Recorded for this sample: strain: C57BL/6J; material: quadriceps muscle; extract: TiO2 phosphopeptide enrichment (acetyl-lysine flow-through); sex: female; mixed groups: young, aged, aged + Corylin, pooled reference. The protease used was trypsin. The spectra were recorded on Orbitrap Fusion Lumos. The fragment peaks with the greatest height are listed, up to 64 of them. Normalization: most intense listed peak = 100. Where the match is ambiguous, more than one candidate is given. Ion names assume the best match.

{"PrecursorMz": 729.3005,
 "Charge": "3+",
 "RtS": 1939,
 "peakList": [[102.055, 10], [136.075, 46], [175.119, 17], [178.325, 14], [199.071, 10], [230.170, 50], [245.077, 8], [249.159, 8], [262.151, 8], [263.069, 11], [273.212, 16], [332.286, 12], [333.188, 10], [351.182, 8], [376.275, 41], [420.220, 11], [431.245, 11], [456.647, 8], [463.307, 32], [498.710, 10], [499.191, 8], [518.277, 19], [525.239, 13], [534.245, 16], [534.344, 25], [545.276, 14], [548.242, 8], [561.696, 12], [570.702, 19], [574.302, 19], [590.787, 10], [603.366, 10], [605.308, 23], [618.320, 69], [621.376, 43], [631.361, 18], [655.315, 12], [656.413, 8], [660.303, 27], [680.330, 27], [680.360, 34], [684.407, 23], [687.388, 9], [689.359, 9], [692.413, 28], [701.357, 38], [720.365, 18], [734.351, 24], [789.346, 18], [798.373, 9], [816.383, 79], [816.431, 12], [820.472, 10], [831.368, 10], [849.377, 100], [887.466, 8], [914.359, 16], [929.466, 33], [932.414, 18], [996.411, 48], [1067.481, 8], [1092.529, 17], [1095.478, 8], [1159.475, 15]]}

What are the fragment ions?
175.12 = y1, 262.15 = y2, 333.19 = y3, 420.22 = y4, 618.32 = y6, 914.36 = y8, 431.25 = b3, 518.28 = b4, 605.31 = b5, 734.35 = b6, 849.38 = b7, 996.41 = b8, 1159.48 = b9, 701.36 = y7-98, 351.18 = y7-98^2+, 816.38 = y8-98, 929.47 = y9-98, 1092.53 = y10-98, 831.37 = b7-18, 932.41 = b8-64, 1095.48 = b9-64, 245.08 = int. ED, 263.07 = int. DM[+15.9949], 102.06 = Imm-E, 136.08 = Imm-Y, 230.17 = intact tag

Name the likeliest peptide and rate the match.
  [+229.1629]-GSGSSEDM[+15.9949]YLDT[+79.9663]PTSASR (0.90)

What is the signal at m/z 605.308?
The signal at m/z 605.308 corresponds to b5, namely the first 5 residues (GSGSS), charge 1+.

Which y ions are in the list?
y1, y2, y3, y4, y6 and y8.